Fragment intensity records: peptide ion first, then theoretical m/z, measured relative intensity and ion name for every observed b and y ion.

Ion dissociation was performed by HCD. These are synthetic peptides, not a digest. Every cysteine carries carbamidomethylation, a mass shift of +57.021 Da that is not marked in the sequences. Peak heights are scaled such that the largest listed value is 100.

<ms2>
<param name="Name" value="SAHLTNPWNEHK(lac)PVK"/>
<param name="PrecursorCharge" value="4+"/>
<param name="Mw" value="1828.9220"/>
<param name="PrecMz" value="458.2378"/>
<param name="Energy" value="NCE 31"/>
<mz_values>147.113 159.076 246.181 255.637 296.135 312.659 340.708 343.234 402.880 409.219 462.251 510.267 512.272 543.350 555.291 557.958 603.817 624.310 660.838 680.409 711.362 721.363 809.452 923.495 1109.574</mz_values>
<intensity_values>87.7 15.2 4.6 1.3 61.7 4.9 20.8 56.5 82.3 29.4 29.5 51.7 11.9 16.6 75.9 2.5 100.0 16.0 4.0 14.6 1.2 1.7 4.8 21.8 6.1</intensity_values>
<ann>"y1" "b2" "y2" "b5^2+" "b3" "b6^2+" "y5^2+" "y3" "y9^3+" "b4" "y7^2+" "b5" "y12^3+" "y4" "y8^2+" "y13^3+" "y9^2+" "b6" "y10^2+" "y5" "y11^2+" "b7" "y6" "y7" "y8"</ann>
</ms2>

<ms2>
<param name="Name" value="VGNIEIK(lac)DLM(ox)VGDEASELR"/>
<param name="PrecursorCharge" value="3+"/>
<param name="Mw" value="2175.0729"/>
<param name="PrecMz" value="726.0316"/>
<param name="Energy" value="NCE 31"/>
<mz_values>175.119 271.140 288.203 384.224 413.737 417.246 471.251 488.241 504.278 513.267 527.793 561.758 575.315 626.351 650.844 679.355 704.357 775.872 801.390 819.384 826.467 876.406 880.425 896.935 941.494 975.474 1010.499 1054.578 1122.510 1201.613 1235.594 1300.682 1350.621 1357.703 1472.730 1550.737 1663.821</mz_values>
<intensity_values>85.1 36.9 18.1 14.6 1.9 9.1 9.5 17.0 24.3 19.0 2.1 1.9 34.9 9.0 2.4 3.5 34.6 1.3 4.5 25.7 7.6 100.0 1.7 0.5 28.7 48.2 0.6 11.6 6.2 3.9 4.0 0.9 6.1 2.0 0.7 0.4 0.6</intensity_values>
<ann>"y1" "b3" "y2" "b4" "b7^2+" "y3" "b8^2+" "y9^2+" "y4" "b5" "b9^2+" "y10^2+" "y5" "b6" "b11^2+" "b12^2+" "y6" "y13^2+" "b14^2+" "y7" "b7" "y8" "b16^2+" "y15^2+" "b8" "y9" "y17^2+" "b9" "y10" "b10" "y11" "b11" "y12" "b12" "b13" "y13" "y14"</ann>
</ms2>

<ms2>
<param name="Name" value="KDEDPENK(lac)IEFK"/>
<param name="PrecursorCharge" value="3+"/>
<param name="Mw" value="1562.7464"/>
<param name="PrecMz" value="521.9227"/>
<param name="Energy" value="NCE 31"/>
<mz_values>147.113 212.116 244.129 244.603 268.658 293.129 294.181 368.716 373.172 423.224 425.737 488.199 514.730 536.308 538.785 571.272 585.251 635.794 714.294 736.424 828.337 850.467 979.509 1028.453</mz_values>
<intensity_values>29.1 1.3 3.4 2.1 3.5 2.2 100.0 2.9 5.6 13.7 0.6 37.2 5.3 20.4 1.8 0.8 3.7 0.3 6.3 7.5 3.1 15.4 1.1 2.0</intensity_values>
<ann>"y1" "y3^2+" "b2" "b4^2+" "y4^2+" "b5^2+" "y2" "y5^2+" "b3" "y3" "y6^2+" "b4" "b8^2+" "y4" "y8^2+" "b9^2+" "b5" "b10^2+" "b6" "y5" "b7" "y6" "y7" "b8"</ann>
</ms2>

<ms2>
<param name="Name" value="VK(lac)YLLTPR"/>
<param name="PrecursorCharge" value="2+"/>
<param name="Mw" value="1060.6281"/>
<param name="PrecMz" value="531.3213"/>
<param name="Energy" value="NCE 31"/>
<mz_values>175.119 272.172 300.192 373.219 463.255 481.787 486.303 576.339 599.388 762.451 962.567</mz_values>
<intensity_values>77.2 14.9 27.9 7.1 10.7 6.4 10.2 1.6 22.8 100.0 7.9</intensity_values>
<ann>"y1" "y2" "b2" "y3" "b3" "y7^2+" "y4" "b4" "y5" "y6" "y7"</ann>
</ms2>

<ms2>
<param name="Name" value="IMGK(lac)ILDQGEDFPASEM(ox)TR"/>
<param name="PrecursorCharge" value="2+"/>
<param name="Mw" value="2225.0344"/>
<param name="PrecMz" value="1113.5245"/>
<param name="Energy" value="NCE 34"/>
<mz_values>175.119 245.132 276.167 423.202 502.269 615.353 639.277 710.314 728.438 807.367 954.435 1069.462 1255.526 1383.584 1498.611 1611.696 1724.780</mz_values>
<intensity_values>29.0 19.6 12.1 15.0 100.0 43.4 20.9 11.4 8.0 79.6 47.6 19.8 60.5 17.0 35.0 37.4 11.3</intensity_values>
<ann>"y1" "b2" "y2" "y3" "b4" "b5" "y5" "y6" "b6" "y7" "y8" "y9" "y11" "y12" "y13" "y14" "y15"</ann>
</ms2>

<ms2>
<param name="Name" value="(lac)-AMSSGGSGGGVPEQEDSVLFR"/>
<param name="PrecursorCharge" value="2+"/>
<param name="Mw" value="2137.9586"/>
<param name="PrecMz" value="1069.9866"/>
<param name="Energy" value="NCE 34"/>
<mz_values>175.119 322.187 435.271 534.340 610.301 621.372 736.399 865.441 993.500 1219.595 1318.664 1375.685 1432.707 1489.728 1576.760 1633.782 1690.803</mz_values>
<intensity_values>12.0 5.4 9.4 2.1 2.4 14.3 4.1 4.2 7.5 100.0 3.8 4.8 5.8 9.9 3.8 1.8 4.8</intensity_values>
<ann>"y1" "y2" "y3" "y4" "y10^2+" "y5" "y6" "y7" "y8" "y10" "y11" "y12" "y13" "y14" "y15" "y16" "y17"</ann>
</ms2>

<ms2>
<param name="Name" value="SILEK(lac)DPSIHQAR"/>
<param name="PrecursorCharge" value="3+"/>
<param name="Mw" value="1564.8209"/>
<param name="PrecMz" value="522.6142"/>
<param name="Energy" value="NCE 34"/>
<mz_values>175.119 201.123 246.156 256.140 312.682 314.207 356.198 374.215 404.725 443.250 462.238 511.274 562.296 624.358 626.818 643.366 683.360 711.390 808.442 855.446 923.469 1123.585 1252.628</mz_values>
<intensity_values>9.0 31.1 6.5 4.7 2.8 4.4 5.3 14.1 52.0 8.3 5.2 35.1 14.9 10.1 6.7 0.7 7.7 12.9 100.0 0.8 23.0 10.5 1.6</intensity_values>
<ann>"y1" "b2" "y2" "y4^2+" "y5^2+" "b3" "y6^2+" "y3" "y7^2+" "b4" "y8^2+" "y4" "y9^2+" "y5" "y10^2+" "b5" "y11^2+" "y6" "y7" "b7" "y8" "y9" "y10"</ann>
</ms2>

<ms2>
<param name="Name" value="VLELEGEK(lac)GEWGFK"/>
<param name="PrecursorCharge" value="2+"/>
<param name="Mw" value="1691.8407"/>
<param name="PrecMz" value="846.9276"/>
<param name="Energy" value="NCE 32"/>
<mz_values>147.113 213.160 294.181 342.202 351.203 455.286 462.235 485.758 537.282 584.329 619.788 666.325 676.330 700.341 723.346 770.393 923.462 1027.531 1052.505 1109.526 1238.569 1351.653 1399.674 1480.695 1593.780</mz_values>
<intensity_values>25.3 100.0 7.6 54.4 20.0 10.9 2.8 1.3 32.5 3.0 1.6 12.5 4.5 1.0 56.6 1.1 26.0 3.7 6.2 87.6 29.3 28.2 1.9 23.1 0.4</intensity_values>
<ann>"y1" "b2" "y2" "b3" "y3" "b4" "y7^2+" "b8^2+" "y4" "b5" "y10^2+" "y5" "y11^2+" "b12^2+" "y6" "b7" "y7" "b9" "y8" "y9" "y10" "y11" "b12" "y12" "y13"</ann>
</ms2>

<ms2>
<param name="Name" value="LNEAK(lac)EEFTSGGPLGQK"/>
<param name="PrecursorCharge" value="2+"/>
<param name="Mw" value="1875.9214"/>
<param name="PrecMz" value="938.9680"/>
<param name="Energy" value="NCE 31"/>
<mz_values>147.113 228.134 275.171 332.193 357.177 428.214 445.277 496.264 542.330 599.351 625.307 628.330 656.373 668.307 743.405 757.373 760.883 844.452 886.415 991.521 1033.484 1120.563 1134.531 1221.563 1249.606 1335.606 1449.722 1520.759 1649.802 1763.845</mz_values>
<intensity_values>46.6 100.0 13.9 59.6 60.9 38.0 0.7 6.9 42.5 35.2 5.7 8.5 56.7 7.1 84.2 8.8 2.0 76.2 15.9 63.3 1.6 56.9 4.7 7.0 79.5 1.4 33.5 20.2 5.2 0.7</intensity_values>
<ann>"y1" "b2" "y2" "y3" "b3" "b4" "y4" "y10^2+" "y5" "y6" "y12^2+" "b5" "y7" "b12^2+" "y8" "b6" "y14^2+" "y9" "b7" "y10" "b8" "y11" "b9" "b10" "y12" "b12" "y13" "y14" "y15" "y16"</ann>
</ms2>

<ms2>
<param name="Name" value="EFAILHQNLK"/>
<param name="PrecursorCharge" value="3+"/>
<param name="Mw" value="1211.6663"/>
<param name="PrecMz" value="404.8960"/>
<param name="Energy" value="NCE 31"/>
<mz_values>147.113 260.197 320.182 348.155 374.240 376.724 420.224 433.266 468.785 502.298 542.319 639.357 711.382 752.441 865.525</mz_values>
<intensity_values>65.7 4.3 79.3 0.6 12.0 100.0 1.8 29.5 76.5 37.6 3.8 69.0 4.4 43.5 1.6</intensity_values>
<ann>"y1" "y2" "y5^2+" "b3" "y3" "y6^2+" "b7^2+" "y7^2+" "y8^2+" "y4" "y9^2+" "y5" "b6" "y6" "y7"</ann>
</ms2>